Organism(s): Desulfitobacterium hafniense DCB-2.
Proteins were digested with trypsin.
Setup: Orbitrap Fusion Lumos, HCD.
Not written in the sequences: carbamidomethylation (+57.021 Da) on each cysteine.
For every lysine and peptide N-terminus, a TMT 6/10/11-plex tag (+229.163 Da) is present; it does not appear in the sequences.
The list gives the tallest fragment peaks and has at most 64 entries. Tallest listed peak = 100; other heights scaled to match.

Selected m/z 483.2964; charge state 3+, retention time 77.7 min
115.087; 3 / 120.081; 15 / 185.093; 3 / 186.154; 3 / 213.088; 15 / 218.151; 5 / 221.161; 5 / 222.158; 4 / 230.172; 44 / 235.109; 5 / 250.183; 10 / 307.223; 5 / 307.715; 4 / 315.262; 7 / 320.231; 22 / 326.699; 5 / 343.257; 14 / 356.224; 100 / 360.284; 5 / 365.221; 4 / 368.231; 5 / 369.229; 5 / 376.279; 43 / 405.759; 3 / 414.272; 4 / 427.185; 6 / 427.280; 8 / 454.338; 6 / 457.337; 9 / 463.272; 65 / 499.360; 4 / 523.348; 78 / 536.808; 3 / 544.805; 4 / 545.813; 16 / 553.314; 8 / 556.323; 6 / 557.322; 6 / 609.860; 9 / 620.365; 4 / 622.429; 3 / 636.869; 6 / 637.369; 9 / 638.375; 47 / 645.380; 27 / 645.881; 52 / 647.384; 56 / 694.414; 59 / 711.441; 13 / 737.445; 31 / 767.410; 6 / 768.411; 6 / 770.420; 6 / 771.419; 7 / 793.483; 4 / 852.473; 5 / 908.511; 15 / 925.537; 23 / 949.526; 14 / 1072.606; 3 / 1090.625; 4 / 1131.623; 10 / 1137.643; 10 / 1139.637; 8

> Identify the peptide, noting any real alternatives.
{"IRPDVDFK": "99%"}

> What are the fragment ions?
120.081 → immonium F
185.093 → internal PD-CO
213.088 → internal PD
230.172 → cleaved tag
250.183 → b2++
315.262 → a1
343.257 → b1
356.224 → b4++
369.229 → y4++
376.279 → y1
405.759 → b5++
427.185 → internal PDVD
463.272 → b6++
499.360 → b2
523.348 → y2
536.808 → b7++
544.805 → y7-NH3++
553.314 → y7++
620.365 → y3-H2O
638.375 → y3
694.414 → b4-NH3
711.441 → b4
737.445 → y4
793.483 → b5-NH3
852.473 → y5
908.511 → b6-NH3
925.537 → b6
949.526 → y6
1072.606 → b7

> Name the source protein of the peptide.
Transcriptional regulator, LysR family (Dhaf_0263, B8G0R2), residues 116 to 123.

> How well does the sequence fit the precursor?
Theoretical m/z 483.2940; mass error +5.1 ppm.

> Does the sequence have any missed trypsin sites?
None present.